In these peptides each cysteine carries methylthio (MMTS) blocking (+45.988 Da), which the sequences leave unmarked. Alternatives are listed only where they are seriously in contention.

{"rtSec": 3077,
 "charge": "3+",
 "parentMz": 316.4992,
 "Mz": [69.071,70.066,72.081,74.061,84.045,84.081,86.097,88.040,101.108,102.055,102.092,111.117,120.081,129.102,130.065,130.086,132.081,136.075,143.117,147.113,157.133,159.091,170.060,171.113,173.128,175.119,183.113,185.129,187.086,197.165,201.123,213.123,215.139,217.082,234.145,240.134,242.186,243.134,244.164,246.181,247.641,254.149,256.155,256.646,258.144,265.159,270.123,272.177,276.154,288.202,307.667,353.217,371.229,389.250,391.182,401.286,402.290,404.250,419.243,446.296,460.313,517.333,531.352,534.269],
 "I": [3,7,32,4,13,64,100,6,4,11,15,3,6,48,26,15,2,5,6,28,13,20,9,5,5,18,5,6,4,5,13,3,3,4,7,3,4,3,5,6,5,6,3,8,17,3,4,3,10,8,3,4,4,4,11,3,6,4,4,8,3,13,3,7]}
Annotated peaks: 147.11 = y1 +K, 74.06 = y1^2, 276.15 = y2 +E, 391.18 = y3 +D, 242.19 = b2 +KL, 371.23 = b3 +E, 129.10 = y1-H2O, 130.09 = y1-NH3, 258.14 = y2-H2O, 353.22 = b3-H2O, 101.11 = a1, 84.05 = immonium E-H2O, 84.08 = immonium K-NH3, 86.10 = immonium L/I, 88.04 = immonium D, 102.06 = immonium E, 159.09 = immonium W
Match: KLEWDEK
Confidence: probable, 95%
Modifications: none
Chemical formula: C43H66N10O14
Calculated monoisotopic mass: 946.4760 Da
Mass error: -0.2 ppm
Intensity explained: 53%
Bond coverage: 5 of 6
Protein's organism: Saccharomyces cerevisiae

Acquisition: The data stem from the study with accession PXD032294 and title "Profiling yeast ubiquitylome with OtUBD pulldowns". The specimen is from Saccharomyces cerevisiae. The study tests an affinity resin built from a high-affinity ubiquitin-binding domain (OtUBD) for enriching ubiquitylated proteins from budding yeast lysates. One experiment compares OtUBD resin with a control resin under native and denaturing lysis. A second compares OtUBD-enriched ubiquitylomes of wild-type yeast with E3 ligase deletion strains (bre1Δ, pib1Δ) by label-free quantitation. Sample conditions: material: whole cell lysate, affinity pulldown eluate; medium: YPD; time: mid-exponential phase. Protease: trypsin. Recorded on Q Exactive.